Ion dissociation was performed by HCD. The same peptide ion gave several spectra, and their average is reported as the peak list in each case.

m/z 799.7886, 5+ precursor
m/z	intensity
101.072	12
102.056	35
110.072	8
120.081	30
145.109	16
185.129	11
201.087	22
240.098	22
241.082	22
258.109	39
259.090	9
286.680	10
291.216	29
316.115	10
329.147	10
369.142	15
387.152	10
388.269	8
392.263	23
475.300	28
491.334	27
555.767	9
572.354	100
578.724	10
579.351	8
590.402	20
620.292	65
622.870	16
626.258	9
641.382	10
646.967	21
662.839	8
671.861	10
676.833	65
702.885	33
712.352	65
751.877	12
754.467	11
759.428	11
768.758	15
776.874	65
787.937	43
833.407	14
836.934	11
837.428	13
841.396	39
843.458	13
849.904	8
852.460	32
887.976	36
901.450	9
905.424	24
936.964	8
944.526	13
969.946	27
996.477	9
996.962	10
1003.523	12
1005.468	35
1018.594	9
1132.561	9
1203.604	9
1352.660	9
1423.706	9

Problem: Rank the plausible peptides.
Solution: [+144.1021]-QLSQHEENELAEEQEALAEGLC[+57.0215]SMK[+144.1021]LS[+79.9663]PPSK[+144.1021] [fairly high, 95%]

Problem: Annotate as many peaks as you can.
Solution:
291.216 → y1
475.300 → y3
572.354 → y4
286.680 → y4++
671.861 → y9++
751.877 → y10++
836.934 → y12++
901.450 → y13++
936.964 → y14++
996.477 → b7
555.767 → b8++
620.292 → b9++
1352.660 → b10
676.833 → b10++
1423.706 → b11
712.352 → b11++
776.874 → b12++
841.396 → b13++
905.424 → b14++
969.946 → b15++
1005.468 → b16++
641.382 → y5-H3PO4
754.467 → y6-H3PO4
579.351 → y8-H3PO4++
622.870 → y9-H3PO4++
702.885 → y10-H3PO4++
759.428 → y11-H3PO4++
787.937 → y12-H3PO4++
887.976 → y14-H3PO4++
944.526 → y15-H3PO4++
996.962 → b16-NH3++
185.129 → internal-LA
201.087 → internal-AE
240.098 → internal-EQ-H2O
241.082 → internal-EE-H2O
258.109 → internal-EQ
259.090 → internal-EE
329.147 → internal-QEA
369.142 → internal-EEQ-H2O
387.152 → internal-EEQ
101.072 → imm Q
102.056 → imm E
110.072 → imm H
145.109 → intact tag
837.428 → y12++ M+1

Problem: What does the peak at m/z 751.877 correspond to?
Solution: Ion y10++ is the peak at m/z 751.877: the last 10 residues (CSMKLSPPSK), charge 2+.

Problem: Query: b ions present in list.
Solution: b7, b8, b9, b10, b11, b12, b13, b14, b15 and b16.

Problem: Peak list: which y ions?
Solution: y1, y3, y4, y9, y10, y12, y13 and y14.

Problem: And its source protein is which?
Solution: MAP kinase-interacting serine/threonine-protein kinase 1 (Mknk1, O08605), residues 370 to 400.